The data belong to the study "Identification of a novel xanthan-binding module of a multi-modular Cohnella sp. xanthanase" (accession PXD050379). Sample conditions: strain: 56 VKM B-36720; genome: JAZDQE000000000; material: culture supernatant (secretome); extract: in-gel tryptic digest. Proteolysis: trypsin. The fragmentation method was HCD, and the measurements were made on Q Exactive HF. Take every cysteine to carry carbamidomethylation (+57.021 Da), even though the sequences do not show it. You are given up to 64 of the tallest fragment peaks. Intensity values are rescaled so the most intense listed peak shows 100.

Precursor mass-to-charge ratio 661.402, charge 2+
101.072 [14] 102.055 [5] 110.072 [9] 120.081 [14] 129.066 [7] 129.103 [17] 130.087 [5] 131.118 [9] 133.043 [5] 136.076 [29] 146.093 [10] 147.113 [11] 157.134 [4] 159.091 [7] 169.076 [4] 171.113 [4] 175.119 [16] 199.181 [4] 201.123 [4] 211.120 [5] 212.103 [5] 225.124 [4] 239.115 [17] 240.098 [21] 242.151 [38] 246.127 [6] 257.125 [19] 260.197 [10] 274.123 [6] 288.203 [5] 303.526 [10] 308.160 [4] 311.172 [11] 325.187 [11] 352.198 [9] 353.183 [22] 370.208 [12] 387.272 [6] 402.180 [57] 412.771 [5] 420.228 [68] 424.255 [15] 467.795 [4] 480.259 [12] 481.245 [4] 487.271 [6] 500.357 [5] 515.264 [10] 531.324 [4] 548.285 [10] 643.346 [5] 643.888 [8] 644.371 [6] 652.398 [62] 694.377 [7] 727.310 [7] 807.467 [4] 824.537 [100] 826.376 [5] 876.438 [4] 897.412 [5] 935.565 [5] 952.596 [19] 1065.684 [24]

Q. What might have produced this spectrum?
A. QQLQPNLLVIR (prob. 99%)

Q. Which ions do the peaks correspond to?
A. [(175.119, "y1"), (288.203, "y2"), (387.272, "y3"), (500.357, "y4"), (824.537, "y7"), (412.771, "y7(2+)"), (952.596, "y8"), (1065.684, "y9"), (257.125, "b2"), (370.208, "b3"), (935.565, "y8-NH3"), (239.115, "b2-H2O"), (240.098, "b2-NH3"), (352.198, "b3-H2O"), (353.183, "b3-NH3"), (480.259, "b4-H2O"), (481.245, "b4-NH3"), (101.072, "a1"), (652.398, "precursor-H2O(2+)"), (212.103, "int PN"), (242.151, "int QL"), (325.187, "int PNL")]

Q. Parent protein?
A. Glucose-6-phosphate 1-dehydrogenase (zwf, A0ABT6TML4, Cohnella hashimotonis), residues 379 to 389.

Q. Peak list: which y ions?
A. y1, y2, y3, y4, y7, y8 and y9.